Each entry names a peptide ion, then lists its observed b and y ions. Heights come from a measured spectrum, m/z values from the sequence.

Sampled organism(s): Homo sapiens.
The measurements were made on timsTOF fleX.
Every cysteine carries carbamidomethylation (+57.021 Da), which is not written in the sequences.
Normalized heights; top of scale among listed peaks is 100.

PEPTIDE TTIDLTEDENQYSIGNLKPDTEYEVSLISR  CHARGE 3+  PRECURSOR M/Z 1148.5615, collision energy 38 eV
431.214 (58) b_4+;
544.298 (52) b_5+;
575.351 (47) y_5+;
645.345 (63) b_6+;
674.420 (58) y_6+;
704.851 (81) y_12++;
768.899 (72) y_13++;
774.388 (22) b_7+;
825.441 (100) y_14++;
882.462 (86) y_15++;
889.415 (42) b_8+;
910.973 (81) y_16++;
966.525 (65) y_8+;
1011.031 (98) y_18++;
1092.563 (58) y_19++;
1132.500 (58) b_10+;
1213.614 (81) y_21++;
1335.648 (75) y_23++;
1408.695 (62) y_12+;
1423.622 (51) b_12+;
1623.738 (64) b_14+

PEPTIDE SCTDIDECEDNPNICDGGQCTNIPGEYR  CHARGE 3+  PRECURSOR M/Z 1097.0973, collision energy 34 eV
338.182 (60) y_2+;
464.145 (6) b_4+;
467.225 (29) y_3+;
524.246 (26) y_4+;
577.229 (53) b_5+;
619.285 (60) y_10++;
621.299 (100) y_5+;
676.307 (34) y_12++;
692.256 (7) b_6+;
733.820 (28) y_13++;
734.383 (28) y_6+;
813.835 (55) y_14++;
821.298 (24) b_7+;
848.426 (36) y_7+;
870.377 (36) y_15++;
949.474 (45) y_8+;
975.925 (39) y_17++;
981.329 (23) b_8+;
1032.947 (14) y_18++;
1090.460 (39) y_19++;
1109.504 (29) y_9+;
1110.371 (8) b_9+;
1154.982 (45) y_20++;
1225.398 (13) b_10+;
1234.997 (43) y_21++;
1299.518 (32) y_22++;
1339.441 (18) b_11+;
1357.032 (34) y_23++;
1471.087 (31) y_25++;
1550.537 (30) b_13+;
1626.664 (24) y_14+

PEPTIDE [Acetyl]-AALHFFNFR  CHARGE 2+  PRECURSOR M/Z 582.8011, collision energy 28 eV
582.303 (63) b_5+;
730.367 (100) y_5+;
980.510 (79) y_7+;
990.483 (7) b_8+;
1051.547 (20) y_8+

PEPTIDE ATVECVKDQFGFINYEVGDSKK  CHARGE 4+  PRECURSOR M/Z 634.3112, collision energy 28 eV
362.240 (71) y_3+;
452.216 (45) b_8++;
516.245 (51) b_9++;
520.256 (56) y_9++;
534.288 (30) y_5+;
576.798 (48) y_10++;
633.357 (41) y_6+;
660.302 (31) b_6+;
691.824 (70) b_12++;
748.366 (44) b_13++;
752.378 (40) y_13++;
762.399 (40) y_7+;
788.397 (100) b_7+;
873.920 (61) y_15++;
903.424 (47) b_8+;
925.463 (26) y_8+;
1031.483 (31) b_9+;
1039.505 (44) y_9+;
1067.517 (8) y_18++

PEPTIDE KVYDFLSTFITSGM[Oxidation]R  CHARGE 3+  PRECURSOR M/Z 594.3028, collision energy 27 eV
340.673 (34) y_6++;
379.176 (22) y_3+;
466.208 (32) y_4+;
506.261 (13) b_4+;
567.255 (100) y_5+;
638.324 (25) y_11++;
653.329 (30) b_5+;
658.350 (17) b_11++;
680.340 (54) y_6+;
766.413 (12) b_6+;
827.408 (46) y_7+;
853.445 (24) b_7+;
928.456 (24) y_8+;
954.493 (28) b_8+;
1015.488 (22) y_9+;
1101.562 (40) b_9+;
1214.646 (21) b_10+

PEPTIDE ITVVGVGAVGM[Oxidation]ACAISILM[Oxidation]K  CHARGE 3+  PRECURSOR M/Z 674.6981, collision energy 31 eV
314.207 (35) b_3+;
407.232 (31) y_3+;
413.276 (31) b_4+;
470.297 (38) b_5+;
520.316 (27) y_4+;
569.366 (21) b_6+;
585.290 (27) y_10++;
607.348 (46) y_5+;
613.801 (42) y_11++;
626.387 (22) b_7+;
697.424 (28) b_8+;
698.853 (39) y_13++;
720.432 (26) y_6+;
727.364 (29) y_14++;
791.470 (44) y_7+;
796.493 (24) b_9+;
805.409 (64) y_16++;
854.943 (100) y_17++;
904.478 (32) y_18++;
951.500 (20) y_8+;
1000.550 (25) b_11+;
1022.537 (20) y_9+;
1071.587 (14) b_12+;
1169.573 (16) y_10+;
1226.594 (29) y_11+